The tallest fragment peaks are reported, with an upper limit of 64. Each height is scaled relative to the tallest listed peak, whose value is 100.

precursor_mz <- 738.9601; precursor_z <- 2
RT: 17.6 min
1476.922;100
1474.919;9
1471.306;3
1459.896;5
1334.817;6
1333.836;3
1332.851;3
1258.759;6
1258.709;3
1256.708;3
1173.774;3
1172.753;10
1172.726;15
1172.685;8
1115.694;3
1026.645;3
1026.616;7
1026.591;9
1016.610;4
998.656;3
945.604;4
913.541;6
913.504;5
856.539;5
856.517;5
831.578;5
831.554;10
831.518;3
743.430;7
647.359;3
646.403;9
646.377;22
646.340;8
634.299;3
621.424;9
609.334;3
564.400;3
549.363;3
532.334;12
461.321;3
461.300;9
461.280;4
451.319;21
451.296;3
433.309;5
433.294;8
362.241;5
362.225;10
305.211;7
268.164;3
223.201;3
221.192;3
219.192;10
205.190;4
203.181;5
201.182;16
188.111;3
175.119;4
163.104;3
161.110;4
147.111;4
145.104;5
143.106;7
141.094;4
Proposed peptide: [iTRAQ8plex]-GVANPLGIK[iTRAQ8plex] [confident]
Error: -15.5 ppm
Bonds covered: 8 of 8
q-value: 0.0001
Observed mass: 1475.906 Da
Fragment assignments: PLG internal (268.164), cleaved tag (305.211), b1 (362.241), a2 (433.309), y1 (451.319), b2 (461.300), b3 (532.334), y2 (564.400), y3 (621.424), b4 (646.377), b5 (743.430), y5 (831.554), b6 (856.517), b7 (913.541), y6 (945.604), b8 (1026.616), y8 (1115.694), parent (1476.922)

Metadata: Material from Arachis hypogaea was analysed. Sample details: run type: fraction series; material: shell; extract: high-pH reversed-phase peptide fraction; itraq channels: mixed treatment conditions. Peptides were produced with trypsin as the protease. Instrument for these spectra: TripleTOF 5600.